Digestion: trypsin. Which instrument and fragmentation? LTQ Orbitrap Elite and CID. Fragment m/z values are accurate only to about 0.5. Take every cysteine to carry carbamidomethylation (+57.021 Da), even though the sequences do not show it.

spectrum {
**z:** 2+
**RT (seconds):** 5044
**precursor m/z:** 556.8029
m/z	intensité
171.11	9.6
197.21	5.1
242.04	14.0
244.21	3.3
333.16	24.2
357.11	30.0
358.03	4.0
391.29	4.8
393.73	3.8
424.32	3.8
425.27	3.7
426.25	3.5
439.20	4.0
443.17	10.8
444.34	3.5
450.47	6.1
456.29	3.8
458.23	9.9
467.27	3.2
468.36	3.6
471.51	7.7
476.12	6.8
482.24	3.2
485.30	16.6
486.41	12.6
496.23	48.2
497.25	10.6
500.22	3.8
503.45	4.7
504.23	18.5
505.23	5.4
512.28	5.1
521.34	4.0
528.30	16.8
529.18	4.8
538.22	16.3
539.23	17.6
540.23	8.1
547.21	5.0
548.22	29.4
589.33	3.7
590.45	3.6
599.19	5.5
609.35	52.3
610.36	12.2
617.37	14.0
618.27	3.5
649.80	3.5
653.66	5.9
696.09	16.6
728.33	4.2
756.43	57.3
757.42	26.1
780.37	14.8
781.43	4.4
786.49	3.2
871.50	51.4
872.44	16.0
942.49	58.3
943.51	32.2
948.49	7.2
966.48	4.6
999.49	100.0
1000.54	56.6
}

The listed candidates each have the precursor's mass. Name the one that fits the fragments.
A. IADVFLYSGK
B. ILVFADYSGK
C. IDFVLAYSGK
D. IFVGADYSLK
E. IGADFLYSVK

Option E, IGADFLYSVK.

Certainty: 99%
Annotation:
171.11,b2
242.04,b3
333.16,y3
357.11,b4
358.03,b4 isotope
496.23,y4
497.25,y4 isotope
500.22,y9++
504.23,b5
505.23,b5 isotope
589.33,a6
609.35,y5
610.36,y5 isotope
617.37,b6
618.27,b6 isotope
756.43,y6
757.42,y6 isotope
780.37,b7
781.43,b7 isotope
871.50,y7
872.44,y7 isotope
942.49,y8
943.51,y8 isotope
948.49,b9-H2O
966.48,b9
999.49,y9
1000.54,y9 isotope